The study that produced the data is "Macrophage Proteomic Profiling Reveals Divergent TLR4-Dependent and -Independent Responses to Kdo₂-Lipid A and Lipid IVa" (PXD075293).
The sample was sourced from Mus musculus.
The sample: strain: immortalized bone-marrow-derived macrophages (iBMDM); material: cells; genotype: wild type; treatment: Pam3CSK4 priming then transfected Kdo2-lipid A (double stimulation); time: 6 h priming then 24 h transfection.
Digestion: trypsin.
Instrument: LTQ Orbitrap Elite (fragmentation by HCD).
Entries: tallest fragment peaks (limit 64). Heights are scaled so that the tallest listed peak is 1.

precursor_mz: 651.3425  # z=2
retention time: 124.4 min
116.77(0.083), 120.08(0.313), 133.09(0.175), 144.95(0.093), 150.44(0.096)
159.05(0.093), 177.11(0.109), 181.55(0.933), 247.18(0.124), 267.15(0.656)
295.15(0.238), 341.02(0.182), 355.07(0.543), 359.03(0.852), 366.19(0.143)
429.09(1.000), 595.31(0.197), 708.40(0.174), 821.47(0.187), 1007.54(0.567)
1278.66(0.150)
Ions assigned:
* 120.08 = F immonium
* 267.15 = a2+
* 295.15 = b2+
* 366.19 = b3+
* 595.31 = y4+
* 708.40 = y5+
* 821.47 = y6+
* 1007.54 = y8+
Possible identities:
* FFADLLD(cam)YIK, 0.30
* FFADLLDYIK(cam), 0.05
* none of these, 0.65
The peaks do not settle the modification site.
Neutral mass: 1300.670 Da